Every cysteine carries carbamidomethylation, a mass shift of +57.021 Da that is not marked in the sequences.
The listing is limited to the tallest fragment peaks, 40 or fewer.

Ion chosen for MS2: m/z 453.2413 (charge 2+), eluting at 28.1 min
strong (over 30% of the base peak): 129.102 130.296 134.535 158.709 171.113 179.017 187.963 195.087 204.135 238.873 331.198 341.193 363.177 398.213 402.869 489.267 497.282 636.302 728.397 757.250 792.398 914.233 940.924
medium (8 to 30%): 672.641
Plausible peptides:
* LGVM[Oxidation]ASPSK, probability 0.99
Modified residues: oxidation on M4 | Calculated monoisotopic mass: 904.4688 Da | Precursor error: -0.8 ppm | Explained intensity: 43% | Cleavages seen: 5 of 8 | Source protein: Proline-, glutamic acid- and leucine-rich protein 1-like isoform X1 (LOC113497688, A0A7E5VXV9) | Protein's organism: Trichoplusia ni
Peak annotations: 331.20 -> y3, 489.27 -> y5, 636.30 -> y6, 792.40 -> y8, 171.11 -> b2, 129.10 -> y1-18, 728.40 -> y8-64

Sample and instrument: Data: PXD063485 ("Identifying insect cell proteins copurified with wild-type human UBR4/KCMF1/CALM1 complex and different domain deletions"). Sample species: Trichoplusia ni. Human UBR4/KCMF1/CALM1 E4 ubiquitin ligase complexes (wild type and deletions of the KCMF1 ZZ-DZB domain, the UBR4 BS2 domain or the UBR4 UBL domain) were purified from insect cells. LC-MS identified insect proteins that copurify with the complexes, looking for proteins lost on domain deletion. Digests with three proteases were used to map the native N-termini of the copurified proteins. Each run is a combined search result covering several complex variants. Sample details: strain: High Five cells; material: purified recombinant human UBR4/KCMF1/CALM1 complex with copurified insect proteins; extract: HisTrap affinity and size-exclusion purification. Enzyme used for proteolysis: trypsin. Acquired on Orbitrap Exploris 480 with HCD.